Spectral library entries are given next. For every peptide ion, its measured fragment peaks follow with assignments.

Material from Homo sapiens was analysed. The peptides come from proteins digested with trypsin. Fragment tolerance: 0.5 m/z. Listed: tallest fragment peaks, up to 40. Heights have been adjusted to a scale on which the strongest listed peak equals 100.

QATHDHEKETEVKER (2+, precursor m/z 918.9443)
[421.3 7] = b4-NH3
[461.2 5]
[464.4 5]
[531.6 5]
[532.3 9]
[533.5 3]
[535.2 5] = b5-H2O
[536.2 9] = b5-NH3
[537.1 4] = b5-NH3 M+1
[805.5 3]
[855.0 3] = y14++
[888.9 8]
[890.5 6] = y7
[893.0 6]
[901.2 95]
[901.9 80]
[902.6 7]
[910.3 100] = p-H2O++
[911.0 28]
[1018.6 4] = y8
[1147.6 12] = y9
[1270.6 6]
[1284.5 42] = y10
[1285.4 22] = y10 M+1
[1289.1 1]
[1289.7 4] = b11-NH3
[1399.4 5]
[1644.8 2] = b14-H2O
Confidence in the match: 0.99